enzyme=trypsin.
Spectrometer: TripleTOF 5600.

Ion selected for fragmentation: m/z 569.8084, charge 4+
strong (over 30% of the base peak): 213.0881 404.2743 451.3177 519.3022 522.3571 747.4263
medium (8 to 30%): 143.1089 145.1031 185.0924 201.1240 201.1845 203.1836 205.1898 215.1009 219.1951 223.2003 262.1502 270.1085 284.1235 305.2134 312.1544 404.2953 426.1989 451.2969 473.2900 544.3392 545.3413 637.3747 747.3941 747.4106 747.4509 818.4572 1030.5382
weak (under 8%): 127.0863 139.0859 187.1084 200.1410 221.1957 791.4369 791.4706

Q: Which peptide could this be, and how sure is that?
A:
- [iTRAQ8plex]-VDIDAPDVNIEGPDAK[iTRAQ8plex]	0.99

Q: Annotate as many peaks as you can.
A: b2 (519.30), int. PD (213.09), b1 (404.27), b4 (747.43), y1 (451.32), y2 (522.36), whole tag (305.21), int. PDVN (426.20), b5 (818.46), int. PDV (312.15), y3 (637.37), int. GPD (270.11), int. PD-CO (185.09), int. DAP (284.12), b7 (1030.54), int. DV (215.10), y5 (791.47), int. DV-CO (187.11)

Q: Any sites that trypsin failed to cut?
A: The peptide contains none.